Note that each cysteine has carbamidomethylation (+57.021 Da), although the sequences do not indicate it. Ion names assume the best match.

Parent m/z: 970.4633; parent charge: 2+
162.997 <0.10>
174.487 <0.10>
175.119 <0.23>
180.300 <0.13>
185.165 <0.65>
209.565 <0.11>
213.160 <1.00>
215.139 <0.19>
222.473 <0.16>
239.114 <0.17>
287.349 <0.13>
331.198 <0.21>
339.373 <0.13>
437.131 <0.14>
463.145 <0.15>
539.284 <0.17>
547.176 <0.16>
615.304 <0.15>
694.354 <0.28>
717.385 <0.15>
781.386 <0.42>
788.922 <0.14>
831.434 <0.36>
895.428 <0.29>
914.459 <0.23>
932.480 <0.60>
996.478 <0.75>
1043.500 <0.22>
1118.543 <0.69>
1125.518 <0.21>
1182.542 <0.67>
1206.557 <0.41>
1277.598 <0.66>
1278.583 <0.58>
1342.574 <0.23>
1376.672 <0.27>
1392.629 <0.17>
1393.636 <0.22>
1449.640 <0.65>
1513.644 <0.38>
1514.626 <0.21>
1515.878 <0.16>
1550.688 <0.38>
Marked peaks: 175.119 -> y1; 694.354 -> y6; 781.386 -> y7; 895.428 -> y8; 996.478 -> y9; 1125.518 -> y10; 1182.542 -> y11; 1342.574 -> y12; 1513.644 -> y14; 213.160 -> b2; 717.385 -> y7-CH4SO; 831.434 -> y8-CH4SO; 932.480 -> y9-CH4SO; 1118.543 -> y11-CH4SO; 1449.640 -> y14-CH4SO; 1550.688 -> y15-CH4SO; 185.165 -> a2
Rank 1: VLLTGNCGETNSGTM[Oxidation]TLR
Certainty: almost certain, 99%
Modified residues: oxidation on M15; Calculated mass: 1938.9139 Da; Precursor error: -1.0 ppm; Explained intensity: 59%; From protein: RemA (remA, A5FLS4); Position in protein: 321-338; Species: Flavobacterium johnsoniae; Measured neutral mass: 1938.912 Da; Order not shown by the fragments: V1-L2, L3-T4, G5-N6, G13-L17
Likely interfering peptide: SSM[Oxidation]DQVAYEALDTETHK (2+, m/z 970.93): 437.131 -> b4; 914.459 -> y8; 1043.500 -> y9; 1206.557 -> y10; 1277.598 -> y11; 1376.672 -> y12

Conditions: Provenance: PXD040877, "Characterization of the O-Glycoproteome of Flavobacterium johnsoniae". The sample was taken from Flavobacterium johnsoniae UW101. Conditions of this sample: strain: UW101; extract: SDS-PAGE gel bands, trypsin digest. The peptides result from digestion with trypsin. The measurements were made on Orbitrap Fusion Lumos.